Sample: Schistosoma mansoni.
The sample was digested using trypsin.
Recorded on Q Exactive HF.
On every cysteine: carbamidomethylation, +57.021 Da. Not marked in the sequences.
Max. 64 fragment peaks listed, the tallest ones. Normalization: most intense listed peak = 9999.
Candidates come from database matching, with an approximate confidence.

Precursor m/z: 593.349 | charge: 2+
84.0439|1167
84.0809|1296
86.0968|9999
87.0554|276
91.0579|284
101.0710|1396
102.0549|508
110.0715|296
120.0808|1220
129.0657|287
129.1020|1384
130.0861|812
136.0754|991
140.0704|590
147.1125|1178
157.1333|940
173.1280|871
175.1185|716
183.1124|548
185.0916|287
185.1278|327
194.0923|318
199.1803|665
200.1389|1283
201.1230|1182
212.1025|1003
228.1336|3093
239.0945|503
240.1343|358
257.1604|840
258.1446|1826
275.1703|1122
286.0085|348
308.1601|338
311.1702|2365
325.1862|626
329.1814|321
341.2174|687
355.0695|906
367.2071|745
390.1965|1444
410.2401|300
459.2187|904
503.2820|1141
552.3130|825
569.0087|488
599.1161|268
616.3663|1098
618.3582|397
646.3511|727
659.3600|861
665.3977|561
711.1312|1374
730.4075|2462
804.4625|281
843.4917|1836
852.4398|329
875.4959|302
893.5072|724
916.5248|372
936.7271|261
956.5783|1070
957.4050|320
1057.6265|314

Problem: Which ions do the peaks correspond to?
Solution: 147.1125 (y1 +K); 275.1703 (y2 +Q); 390.1965 (y3 +D); 503.2820 (y4 +L); 616.3663 (y5 +L); 730.4075 (y6 +N); 843.4917 (y7 +I); 956.5783 (y8 +I); 1057.6265 (y9 +T); 129.1020 (y1-H2O); 130.0861 (y1-NH3); 257.1604 (y2-H2O); 258.1446 (y2-NH3); 212.1025 (b2-H2O); 325.1862 (b3-H2O); 552.3130 (b5-H2O); 665.3977 (b6-H2O); 893.5072 (b8-H2O); 101.0710 (a1); 200.1389 (int. IN-CO); 228.1336 (int. IN); 341.2174 (int. IIN); 84.0439 (Q-NH3 immonium); 84.0809 (K-NH3 immonium); 86.0968 (L/I immonium); 87.0554 (N immonium)

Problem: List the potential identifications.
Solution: QTIINLLDQK
ID confidence: probable, 90%
Competing matches: none close